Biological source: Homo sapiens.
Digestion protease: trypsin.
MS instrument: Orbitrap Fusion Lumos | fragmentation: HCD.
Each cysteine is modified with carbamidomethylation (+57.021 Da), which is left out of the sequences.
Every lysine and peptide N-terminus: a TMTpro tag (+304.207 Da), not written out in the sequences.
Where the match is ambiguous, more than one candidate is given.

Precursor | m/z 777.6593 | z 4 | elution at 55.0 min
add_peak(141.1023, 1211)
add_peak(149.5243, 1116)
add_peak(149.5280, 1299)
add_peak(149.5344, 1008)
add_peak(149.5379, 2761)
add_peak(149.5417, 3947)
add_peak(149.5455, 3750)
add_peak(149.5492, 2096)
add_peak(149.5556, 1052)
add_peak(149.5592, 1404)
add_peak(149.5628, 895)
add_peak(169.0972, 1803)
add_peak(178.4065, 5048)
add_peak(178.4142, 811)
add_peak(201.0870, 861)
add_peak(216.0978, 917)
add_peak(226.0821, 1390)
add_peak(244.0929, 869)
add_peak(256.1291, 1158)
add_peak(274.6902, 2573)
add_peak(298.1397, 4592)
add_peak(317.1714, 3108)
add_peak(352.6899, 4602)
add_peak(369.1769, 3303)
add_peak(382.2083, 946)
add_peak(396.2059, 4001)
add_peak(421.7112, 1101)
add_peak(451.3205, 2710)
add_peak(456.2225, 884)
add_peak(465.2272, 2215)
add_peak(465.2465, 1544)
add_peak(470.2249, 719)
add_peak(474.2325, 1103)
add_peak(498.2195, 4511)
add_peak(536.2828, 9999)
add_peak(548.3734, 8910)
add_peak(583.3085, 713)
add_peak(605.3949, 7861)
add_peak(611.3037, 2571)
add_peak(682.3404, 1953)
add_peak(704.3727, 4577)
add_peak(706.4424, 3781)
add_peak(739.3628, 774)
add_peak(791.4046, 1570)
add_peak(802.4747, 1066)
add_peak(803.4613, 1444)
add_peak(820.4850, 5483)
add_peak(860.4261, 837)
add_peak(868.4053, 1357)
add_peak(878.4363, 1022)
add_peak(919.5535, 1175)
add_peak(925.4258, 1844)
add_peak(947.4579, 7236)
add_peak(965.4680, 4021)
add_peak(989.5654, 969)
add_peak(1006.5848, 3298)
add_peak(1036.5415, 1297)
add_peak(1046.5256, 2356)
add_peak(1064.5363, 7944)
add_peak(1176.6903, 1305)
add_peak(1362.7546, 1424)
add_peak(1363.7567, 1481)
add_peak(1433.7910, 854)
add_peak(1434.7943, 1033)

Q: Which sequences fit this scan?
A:
  CAPASSSVPAEAELAGEGISVNTGPK, 0.99

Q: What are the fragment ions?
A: {"internal AP-CO": 141.1023, "internal AP": 169.0972, "internal AE": 201.0870, "internal NT": 216.0978, "internal GEG-H2O": 226.0821, "internal GEG": 244.0929, "internal PAS": 256.1291, "y2 2+": 274.6902, "internal PAE": 298.1397, "internal PAEA": 369.1769, "y1": 451.3205, "b1": 465.2465, "internal PAEAE": 498.2195, "b2": 536.2828, "y2": 548.3734, "y3": 605.3949, "internal PAEAEL": 611.3037, "b4": 704.3727, "y4": 706.4424, "b5": 791.4046, "y5-H2O": 802.4747, "y5-NH3": 803.4613, "y5": 820.4850, "b6-H2O": 860.4261, "b6": 878.4363, "y6": 919.5535, "b7-H2O": 947.4579, "b7": 965.4680, "y7-NH3": 989.5654, "y7": 1006.5848, "precursor 3+": 1036.5415, "b8-H2O": 1046.5256, "b8": 1064.5363, "y9": 1176.6903, "y11": 1362.7546, "y11 13C": 1363.7567, "y12": 1433.7910, "y12 13C": 1434.7943}

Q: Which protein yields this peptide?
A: Phosducin-like protein (PDCL, Q13371), residues 35 to 60.

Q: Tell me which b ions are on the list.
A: b1, b2, b4, b5, b6, b7 and b8.